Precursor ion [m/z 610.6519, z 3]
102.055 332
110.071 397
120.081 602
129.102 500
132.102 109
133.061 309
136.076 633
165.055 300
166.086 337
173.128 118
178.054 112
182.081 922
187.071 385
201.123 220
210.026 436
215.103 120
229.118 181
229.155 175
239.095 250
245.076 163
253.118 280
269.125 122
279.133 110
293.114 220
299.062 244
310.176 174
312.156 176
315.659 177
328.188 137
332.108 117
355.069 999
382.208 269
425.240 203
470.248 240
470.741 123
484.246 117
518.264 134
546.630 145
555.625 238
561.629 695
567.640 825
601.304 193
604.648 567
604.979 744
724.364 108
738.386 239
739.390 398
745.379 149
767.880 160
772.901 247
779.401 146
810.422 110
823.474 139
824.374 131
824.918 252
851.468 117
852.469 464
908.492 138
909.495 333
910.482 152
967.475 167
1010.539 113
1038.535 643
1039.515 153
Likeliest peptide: ERMGRGPGPLQERSLF - 0.90
Precursor error: -1.5 ppm
Explained intensity: 25%
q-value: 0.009
From protein: Matrin-3 (MATR3, P43243)
Position in protein: 251-266
Neutral mass: 1828.934 Da
Peak annotations:
| m/z | ion |
|---|---|
| 166.09 | y1 |
| 779.40 | y6 |
| 772.90 | y14++ |
| 567.64 | y15+++ |
| 315.66 | b5++ |
| 269.13 | b2-NH3 |
| 824.37 | b8-NH3 |
| 724.36 | b13-NH3++ |
| 767.88 | b14-NH3++ |
| 102.06 | a1 |
| 604.65 | p-H2O+++ |
| 604.98 | p-NH3+++ |
| 120.08 | imm F |

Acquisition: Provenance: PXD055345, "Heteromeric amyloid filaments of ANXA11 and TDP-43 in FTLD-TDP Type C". The sample under study is from Homo sapiens. Conditions of this sample: material: prefrontal cortex, sarkosyl-insoluble filament extract; clinical group: FTLD-TDP type C; extract: sarkosyl-insoluble, chymotrypsin digest; fraction: 1. The peptides result from digestion with chymotrypsin. The spectra come from Q Exactive Plus, and fragmentation was by HCD.